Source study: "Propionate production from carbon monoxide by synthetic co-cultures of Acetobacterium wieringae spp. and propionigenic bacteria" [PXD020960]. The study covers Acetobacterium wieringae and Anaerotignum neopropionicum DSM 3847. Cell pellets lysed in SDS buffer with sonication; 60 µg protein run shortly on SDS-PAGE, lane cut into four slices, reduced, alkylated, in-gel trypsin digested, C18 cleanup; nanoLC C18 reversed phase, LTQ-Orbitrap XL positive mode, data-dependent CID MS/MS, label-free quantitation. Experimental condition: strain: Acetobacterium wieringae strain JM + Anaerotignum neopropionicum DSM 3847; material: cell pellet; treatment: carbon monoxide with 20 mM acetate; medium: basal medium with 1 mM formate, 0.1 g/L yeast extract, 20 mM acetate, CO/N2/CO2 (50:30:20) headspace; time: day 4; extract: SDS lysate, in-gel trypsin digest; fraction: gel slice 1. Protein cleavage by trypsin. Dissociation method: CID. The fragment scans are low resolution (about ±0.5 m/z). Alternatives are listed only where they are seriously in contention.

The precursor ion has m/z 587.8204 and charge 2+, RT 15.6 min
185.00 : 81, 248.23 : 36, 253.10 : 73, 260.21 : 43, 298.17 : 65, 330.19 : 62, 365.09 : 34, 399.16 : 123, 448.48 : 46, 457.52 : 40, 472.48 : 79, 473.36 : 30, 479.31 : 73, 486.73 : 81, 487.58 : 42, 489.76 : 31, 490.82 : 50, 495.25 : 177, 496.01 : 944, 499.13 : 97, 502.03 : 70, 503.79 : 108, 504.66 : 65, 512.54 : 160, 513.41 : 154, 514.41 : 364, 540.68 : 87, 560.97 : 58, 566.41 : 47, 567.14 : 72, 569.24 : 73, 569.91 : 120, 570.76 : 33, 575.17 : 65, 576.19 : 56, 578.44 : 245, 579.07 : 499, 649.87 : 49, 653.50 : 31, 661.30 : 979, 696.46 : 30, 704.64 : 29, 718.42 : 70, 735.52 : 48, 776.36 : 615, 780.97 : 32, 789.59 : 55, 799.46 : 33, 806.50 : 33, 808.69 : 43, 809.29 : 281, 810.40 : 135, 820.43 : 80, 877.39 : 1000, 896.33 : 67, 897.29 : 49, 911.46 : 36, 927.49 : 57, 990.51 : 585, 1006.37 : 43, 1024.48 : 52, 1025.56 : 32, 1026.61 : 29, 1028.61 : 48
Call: AIITDPSTQTK 99%
Modifications: none
Calculated monoisotopic mass: 1173.6241 Da
Intensity explained: 61%
Bond coverage: 7 of 10
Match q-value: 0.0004
From protein: Aldehyde-alcohol dehydrogenase (adhE, A0A136WFY6)
Protein's organism: Anaerotignum neopropionicum
Order taken from the database: A1-I2, P6-T8
Annotated peaks: 185.00 b(2), 248.23 y(2), 298.17 b(3), 399.16 b(4), 486.73 y(9)-H2O^2+, 496.01 y(9)^2+, 514.41 b(5), 579.07 precursor-H2O^2+, 661.30 y(6), 776.36 y(7), 799.46 b(8), 877.39 y(8), 927.49 b(9), 990.51 y(9), 1028.61 b(10)